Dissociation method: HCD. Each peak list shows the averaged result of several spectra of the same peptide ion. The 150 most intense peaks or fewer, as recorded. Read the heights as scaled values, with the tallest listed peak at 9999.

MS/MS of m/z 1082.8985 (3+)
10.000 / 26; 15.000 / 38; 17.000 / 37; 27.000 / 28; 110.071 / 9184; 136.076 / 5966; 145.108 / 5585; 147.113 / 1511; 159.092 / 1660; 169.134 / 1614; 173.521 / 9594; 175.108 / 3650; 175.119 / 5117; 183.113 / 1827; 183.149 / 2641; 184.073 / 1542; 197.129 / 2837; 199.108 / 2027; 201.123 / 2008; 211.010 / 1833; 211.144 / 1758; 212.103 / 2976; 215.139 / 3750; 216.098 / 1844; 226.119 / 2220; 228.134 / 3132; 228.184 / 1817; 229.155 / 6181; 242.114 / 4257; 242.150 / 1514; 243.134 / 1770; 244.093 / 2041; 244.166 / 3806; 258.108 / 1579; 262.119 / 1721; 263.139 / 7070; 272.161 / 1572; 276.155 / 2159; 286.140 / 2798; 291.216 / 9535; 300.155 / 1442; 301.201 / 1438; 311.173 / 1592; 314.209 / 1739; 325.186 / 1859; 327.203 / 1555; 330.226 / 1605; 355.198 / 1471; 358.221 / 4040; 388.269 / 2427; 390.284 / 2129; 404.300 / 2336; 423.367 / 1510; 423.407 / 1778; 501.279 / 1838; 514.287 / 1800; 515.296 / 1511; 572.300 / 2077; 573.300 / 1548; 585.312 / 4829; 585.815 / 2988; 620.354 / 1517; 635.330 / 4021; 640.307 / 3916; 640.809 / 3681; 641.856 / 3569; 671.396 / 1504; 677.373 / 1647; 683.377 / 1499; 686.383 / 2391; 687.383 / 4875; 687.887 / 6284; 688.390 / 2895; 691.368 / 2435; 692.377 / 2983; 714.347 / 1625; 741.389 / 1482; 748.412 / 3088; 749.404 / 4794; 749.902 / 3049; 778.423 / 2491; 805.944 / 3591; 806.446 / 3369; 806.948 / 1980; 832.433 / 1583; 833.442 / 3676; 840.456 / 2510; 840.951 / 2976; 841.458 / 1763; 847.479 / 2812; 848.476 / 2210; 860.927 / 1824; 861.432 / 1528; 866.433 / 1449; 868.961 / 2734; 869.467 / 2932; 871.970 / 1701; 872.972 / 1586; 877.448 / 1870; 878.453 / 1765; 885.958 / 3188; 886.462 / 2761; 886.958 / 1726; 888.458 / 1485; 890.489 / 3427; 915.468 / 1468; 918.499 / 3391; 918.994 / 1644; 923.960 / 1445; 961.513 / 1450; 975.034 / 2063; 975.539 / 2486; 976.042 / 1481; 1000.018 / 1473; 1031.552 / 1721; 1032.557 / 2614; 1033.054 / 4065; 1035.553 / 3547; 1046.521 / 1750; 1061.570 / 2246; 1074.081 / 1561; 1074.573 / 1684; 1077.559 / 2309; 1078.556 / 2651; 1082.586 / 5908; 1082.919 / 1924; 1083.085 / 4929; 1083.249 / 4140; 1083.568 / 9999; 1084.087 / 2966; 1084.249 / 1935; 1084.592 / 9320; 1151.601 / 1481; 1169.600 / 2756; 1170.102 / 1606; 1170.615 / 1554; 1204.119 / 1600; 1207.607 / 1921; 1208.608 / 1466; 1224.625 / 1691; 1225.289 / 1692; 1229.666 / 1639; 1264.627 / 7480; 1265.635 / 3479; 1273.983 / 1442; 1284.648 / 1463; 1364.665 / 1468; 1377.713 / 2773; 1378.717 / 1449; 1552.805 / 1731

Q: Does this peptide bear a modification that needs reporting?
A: Yes. Modification(s): an iTRAQ 4-plex tag on the N-terminus and carbamidomethylation on C15.

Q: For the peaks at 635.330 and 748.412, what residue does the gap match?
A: Delta = 113.082; match: leucine or isoleucine (L/I) (residue mass 113.084).

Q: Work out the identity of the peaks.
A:
y1 +R 175.119
y5 620.354
y6 +G 677.373
y7 +T 778.423
y10 +GSL 1035.553
y12 +GD 1207.607
y13 +G 1264.627
y14 +I 1377.713
b3 +(+144.10)-AAA 358.221
b5 +YN 635.330
b6 +L 748.412
b7 +V 847.479
b10^2 +QHG 585.312
b11^2 +I 641.856
b12^2 +T 692.377
b13^2 +N 749.404
b14^2 +L 805.944
b15^2 +C(+57.02) 885.958
y9-NH3 961.513
y18-NH3^2 923.960
b10-H2O 1151.601
b12-H2O^2 683.377
b15-NH3^2 877.448
a3 330.226
internal-IGG 228.134
internal-GIT 272.161
internal-NLV 327.203
immonium H 110.071
immonium Y 136.076
intact tag 145.108
b10^2 M+1 585.815
b13^2 M+1 749.902
b14^2 M+1 806.446
b14^2 M+2 806.948
b7 M+1 848.476
b15^2 M+1 886.462
b15^2 M+2 886.958
y12 M+1 1208.608
y13 M+1 1265.635
y14 M+1 1378.717

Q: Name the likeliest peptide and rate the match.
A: (+144.10)-AAAYNLVQHGITNLC(+57.02)VIGGDGSLTGANIFR
Probability: 0.99

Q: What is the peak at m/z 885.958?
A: m/z 885.958: b15^2, the first 15 residues (AAAYNLVQHGITNLC), charge 2+.

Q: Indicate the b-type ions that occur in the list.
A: b3, b5, b6, b7, b10, b11, b12, b13, b14 and b15.

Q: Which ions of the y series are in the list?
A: y1, y5, y6, y7, y10, y12, y13 and y14.